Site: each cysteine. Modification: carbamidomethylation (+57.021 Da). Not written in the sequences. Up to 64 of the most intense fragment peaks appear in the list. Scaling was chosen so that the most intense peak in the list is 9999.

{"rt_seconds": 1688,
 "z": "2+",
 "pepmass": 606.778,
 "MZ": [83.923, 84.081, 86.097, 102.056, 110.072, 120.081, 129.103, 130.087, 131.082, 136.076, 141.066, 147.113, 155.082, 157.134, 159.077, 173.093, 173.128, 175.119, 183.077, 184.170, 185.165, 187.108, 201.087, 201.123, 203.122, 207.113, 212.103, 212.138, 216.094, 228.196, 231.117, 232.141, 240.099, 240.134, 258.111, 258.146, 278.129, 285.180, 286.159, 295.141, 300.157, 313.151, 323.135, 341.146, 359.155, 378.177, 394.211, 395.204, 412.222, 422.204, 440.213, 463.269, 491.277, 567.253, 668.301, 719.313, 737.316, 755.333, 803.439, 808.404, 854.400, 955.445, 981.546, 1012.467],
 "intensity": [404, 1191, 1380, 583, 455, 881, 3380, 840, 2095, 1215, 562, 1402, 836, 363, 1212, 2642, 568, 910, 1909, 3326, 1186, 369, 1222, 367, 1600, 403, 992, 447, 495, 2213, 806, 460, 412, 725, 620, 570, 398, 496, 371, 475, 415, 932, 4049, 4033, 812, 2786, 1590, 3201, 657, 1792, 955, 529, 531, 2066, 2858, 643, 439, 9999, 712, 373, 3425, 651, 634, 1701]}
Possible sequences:
* EAGTVSTGDYGR (99%)
Calculated mass: 1211.5418 Da
Matched intensity: 57%
Bond coverage: 9 of 11
Protein: PsbP C-terminal domain-containing protein (Esi_0368_0002, D8LLI1)
Residues: 160-171
Observed mass: 1211.541 Da
Ions assigned: a1+ at 102.056 | int. GT-CO at 131.082 | imm. Y at 136.076 | int. GT-H2O at 141.066 | int. GT at 159.077 | a2+ at 173.093 | int. TV-CO at 173.128 | y1+ at 175.119 | b2-H2O+ at 183.077 | int. VS at 187.108 | b2+ at 201.087 | int. TV at 201.123 | y2+ at 232.141 | b3-H2O+ at 240.099 | int. GTV-H2O at 240.134 | b3+ at 258.111 | int. GTV at 258.146 | b4-H2O+ at 341.146 | b4+ at 359.155 | y3-NH3+ at 378.177 | y3+ at 395.204 | b5-H2O+ at 440.213 | y5+ at 567.253 | y6+ at 668.301 | y7-H2O+ at 737.316 | y7+ at 755.333 | y8+ at 854.400 | y9+ at 955.445 | y10+ at 1012.467

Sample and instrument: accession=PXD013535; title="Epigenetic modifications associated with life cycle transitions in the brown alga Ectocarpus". The specimen is from Ectocarpus siliculosus. Sample conditions: strain: Ec32; material: histones from isolated nuclei; extract: acid-extracted histones, SDS-PAGE gel band, protease digest. Peptides were generated by digestion with trypsin. Fragmentation: HCD; instrument: Q Exactive HF-X.